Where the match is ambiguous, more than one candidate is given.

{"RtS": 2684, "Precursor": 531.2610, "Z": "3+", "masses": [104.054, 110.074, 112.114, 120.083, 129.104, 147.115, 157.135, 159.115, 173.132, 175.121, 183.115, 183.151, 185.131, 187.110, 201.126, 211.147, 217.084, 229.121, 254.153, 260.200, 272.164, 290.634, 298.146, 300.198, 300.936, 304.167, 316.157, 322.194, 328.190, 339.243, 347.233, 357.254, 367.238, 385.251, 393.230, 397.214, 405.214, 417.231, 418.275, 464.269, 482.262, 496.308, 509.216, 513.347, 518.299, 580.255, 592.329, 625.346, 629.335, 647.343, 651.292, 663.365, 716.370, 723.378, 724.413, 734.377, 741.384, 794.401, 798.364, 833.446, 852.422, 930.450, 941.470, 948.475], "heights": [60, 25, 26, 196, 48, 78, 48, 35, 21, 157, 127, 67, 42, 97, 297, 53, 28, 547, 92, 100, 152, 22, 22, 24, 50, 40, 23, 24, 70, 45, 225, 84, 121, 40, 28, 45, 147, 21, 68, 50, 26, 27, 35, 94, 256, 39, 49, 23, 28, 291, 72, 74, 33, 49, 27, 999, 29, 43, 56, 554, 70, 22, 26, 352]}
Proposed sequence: HEQNAAFMAQAFAR (fairly high, 90%)
Chemical formula: C69H102N22O20S
Calculated monoisotopic mass: 1590.7361 Da
Precursor error: +15.7 ppm
Cleavages seen: 9 of 13
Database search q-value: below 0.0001
Fragment assignments:
- 120.083: immonium F
- 175.121: y1
- 663.365: y6
- 651.292: b6
- 104.054: immonium M
- 798.364: b7
- 464.269: y4
- 592.329: y5
- 794.401: y7
- 580.255: b5
- 509.216: b4
- 393.230: y3
- 941.470: y8
- 110.074: immonium H
- 290.634: b5(2+)
Likely also present: LDVSELTER/2 at m/z 531.28, with b2 229.121, y2 304.167, b3 328.190, y3 405.214, y4 518.299, y5 647.343, y6 734.377, y7 833.446, y8 948.475

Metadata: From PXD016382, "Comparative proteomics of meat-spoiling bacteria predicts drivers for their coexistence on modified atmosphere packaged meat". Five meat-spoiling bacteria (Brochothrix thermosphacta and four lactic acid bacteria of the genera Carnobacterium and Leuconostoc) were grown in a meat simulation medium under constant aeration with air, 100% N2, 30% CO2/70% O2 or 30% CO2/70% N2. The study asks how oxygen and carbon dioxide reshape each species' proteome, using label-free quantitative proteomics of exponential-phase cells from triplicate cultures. Experimental condition: material: bacterial cells; medium: meat simulation medium; time: exponential growth phase. Proteolysis: trypsin. Instrument: Q Exactive HF-X (fragmentation by HCD).